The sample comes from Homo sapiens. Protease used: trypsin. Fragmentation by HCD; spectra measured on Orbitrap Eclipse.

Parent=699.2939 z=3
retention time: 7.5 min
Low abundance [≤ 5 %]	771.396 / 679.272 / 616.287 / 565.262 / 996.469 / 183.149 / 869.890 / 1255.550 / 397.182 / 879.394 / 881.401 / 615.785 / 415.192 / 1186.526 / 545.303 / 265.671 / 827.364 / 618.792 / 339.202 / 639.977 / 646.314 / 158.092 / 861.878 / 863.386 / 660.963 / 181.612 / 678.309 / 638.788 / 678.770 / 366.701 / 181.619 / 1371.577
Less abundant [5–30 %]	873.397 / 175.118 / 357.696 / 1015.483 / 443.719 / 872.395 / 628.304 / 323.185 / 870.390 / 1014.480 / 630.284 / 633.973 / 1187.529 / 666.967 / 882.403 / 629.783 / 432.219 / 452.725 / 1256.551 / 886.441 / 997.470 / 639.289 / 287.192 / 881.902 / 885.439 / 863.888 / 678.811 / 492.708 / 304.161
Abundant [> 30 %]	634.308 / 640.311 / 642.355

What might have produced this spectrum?
(+304.21)-S(+79.97)RDS(+79.97)GDENEPIQER (0.99)

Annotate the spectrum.
* 175.118 = y1
* 304.161 = y2
* 432.219 = y3
* 545.303 = y4
* 642.355 = y5
* 771.396 = y6
* 885.439 = y7
* 1014.480 = y8
* 565.262 = y9 2+
* 1186.526 = y10
* 158.092 = y1-NH3
* 415.192 = y3-NH3
* 996.469 = y8-H2O
* 1255.550 = y11-H3PO4
* 265.671 = b2-H3PO4 2+
* 323.185 = b3-H3PO4 2+
* 492.708 = b6-H3PO4 2+
* 678.770 = b9-H3PO4 2+
* 339.202 = int(PIQ)
* 679.272 = b9-H3PO4 2+ isotope
* 886.441 = y7 isotope
* 1256.551 = y11-H3PO4 isotope

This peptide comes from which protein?
Palladin (PALLD, Q8WX93), residues 1118 to 1131.

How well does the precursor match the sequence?
The theoretical value, m/z 699.2933, yields a relative error of +0.8 ppm.